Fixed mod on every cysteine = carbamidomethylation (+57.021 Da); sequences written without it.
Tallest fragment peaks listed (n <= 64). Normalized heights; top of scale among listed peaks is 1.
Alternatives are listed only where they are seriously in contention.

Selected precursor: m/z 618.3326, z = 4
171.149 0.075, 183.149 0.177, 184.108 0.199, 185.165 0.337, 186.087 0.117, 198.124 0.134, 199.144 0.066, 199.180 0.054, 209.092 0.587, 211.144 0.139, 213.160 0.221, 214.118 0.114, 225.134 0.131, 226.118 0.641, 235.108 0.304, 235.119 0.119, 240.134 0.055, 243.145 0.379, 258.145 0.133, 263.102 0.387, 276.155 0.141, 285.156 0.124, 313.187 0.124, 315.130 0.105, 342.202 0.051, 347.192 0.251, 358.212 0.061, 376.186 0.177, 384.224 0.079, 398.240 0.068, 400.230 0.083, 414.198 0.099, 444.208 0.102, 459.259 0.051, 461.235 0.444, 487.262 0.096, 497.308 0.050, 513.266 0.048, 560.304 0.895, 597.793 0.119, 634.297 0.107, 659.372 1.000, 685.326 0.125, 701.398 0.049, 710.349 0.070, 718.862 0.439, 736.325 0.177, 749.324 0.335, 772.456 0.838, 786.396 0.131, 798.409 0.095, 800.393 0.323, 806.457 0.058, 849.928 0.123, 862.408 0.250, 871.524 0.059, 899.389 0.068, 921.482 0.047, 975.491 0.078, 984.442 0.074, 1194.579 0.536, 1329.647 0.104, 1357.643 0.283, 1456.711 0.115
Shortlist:
1. NKPIFTPHIDTGDYVIVVNAEK - 0.90
Modified residues: none; Theoretical neutral mass: 2469.2904 Da; Precursor mass error: +4.4 ppm; Intensity explained: 62%; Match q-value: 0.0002; Protein's organism: Roseburia intestinalis; Stretches of unproven order: N1-K2, P3-T6, P7-D13, E21-K22
Labelled peaks: 171.149 -> int(VV-CO), 183.149 -> int(PI-CO), 185.165 -> int(VI-CO), 186.087 -> int(NA), 199.144 -> int(VV), 211.144 -> int(PI), 213.160 -> int(VI), 214.118 -> int(VN), 225.134 -> b2-H2O, 226.118 -> b2-NH3, 235.119 -> int(PH), 243.145 -> b2, 258.145 -> y2-H2O, 276.155 -> y2, 285.156 -> int(VNA), 313.187 -> int(VVN), 315.130 -> int(NAE), 347.192 -> y3, 358.212 -> int(PIF), 384.224 -> int(VVNA), 414.198 -> int(VNAE), 444.208 -> y4-NH3, 459.259 -> int(PIFT), 461.235 -> y4, 560.304 -> y5, 659.372 -> y6, 701.398 -> b6, 710.349 -> b13-NH3++, 718.862 -> b13++, 772.456 -> y7, 800.393 -> b14++, 849.928 -> b15++, 871.524 -> y8

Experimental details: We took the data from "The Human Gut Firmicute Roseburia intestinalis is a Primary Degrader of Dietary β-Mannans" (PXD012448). The sample is from Roseburia intestinalis L1-82. Conditions of this sample: strain: L1-82; genome: PRJNA30005; medium: YCFA with 0.5% acetylated galactoglucomannan; time: mid-exponential phase. Enzyme: trypsin. Instrument: Q Exactive, HCD.